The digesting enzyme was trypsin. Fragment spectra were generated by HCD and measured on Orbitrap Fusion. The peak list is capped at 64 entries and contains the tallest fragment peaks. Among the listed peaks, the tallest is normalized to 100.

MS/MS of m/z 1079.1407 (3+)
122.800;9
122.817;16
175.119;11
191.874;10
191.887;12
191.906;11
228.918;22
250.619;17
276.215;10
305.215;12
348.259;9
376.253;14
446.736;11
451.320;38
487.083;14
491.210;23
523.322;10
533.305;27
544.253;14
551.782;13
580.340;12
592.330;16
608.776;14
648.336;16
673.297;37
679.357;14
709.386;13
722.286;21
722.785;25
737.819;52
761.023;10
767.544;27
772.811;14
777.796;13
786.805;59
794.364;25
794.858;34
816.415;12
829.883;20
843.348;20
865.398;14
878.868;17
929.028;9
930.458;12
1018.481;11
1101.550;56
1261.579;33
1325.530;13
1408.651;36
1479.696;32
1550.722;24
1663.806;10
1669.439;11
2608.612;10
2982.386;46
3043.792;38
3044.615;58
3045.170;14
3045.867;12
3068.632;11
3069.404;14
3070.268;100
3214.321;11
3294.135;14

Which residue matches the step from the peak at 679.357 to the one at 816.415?
Measured gap 137.058 versus residue mass 137.059: a match to histidine (H).

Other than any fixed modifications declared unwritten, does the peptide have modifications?
Yes, record a TMTpro tag on the N-terminus, phosphorylation on S8 and carbamidomethylation on C16.

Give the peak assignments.
175.119: y1, 533.305: y5, 648.336: y6, 1101.550: y10, 1261.579: y11, 1408.651: y12, 1479.696: y13, 1550.722: y14, 1663.806: y15, 376.253: b1, 592.330: b3, 679.357: b4, 816.415: b5, 1018.481: b7, 722.286: b10++, 786.805: b11++, 843.348: b12++, 878.868: b13++, 544.253: b8-H3PO4++, 608.776: b9-H3PO4++, 673.297: b10-H3PO4++, 737.819: b11-H3PO4++, 777.796: b11-H2O++, 794.364: b12-H3PO4++, 829.883: b13-H3PO4++, 865.398: b14-H3PO4++, 348.259: a1, 305.215: tag ion, 722.785: b10++ 13C, 794.858: b12-H3PO4++ 13C

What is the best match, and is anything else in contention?
[+304.2071]-ATDSHSDS[+79.9663]EEELAAFC[+57.0215]PQLDDSTVAR, probable; alternatively [+304.2071]-ATDSHS[+79.9663]DSEEELAAFC[+57.0215]PQLDDSTVAR, outside chance
The peaks do not settle the modification site.

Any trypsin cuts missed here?
None present.

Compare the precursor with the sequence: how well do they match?
Theoretical m/z 1079.1401; mass error +0.6 ppm.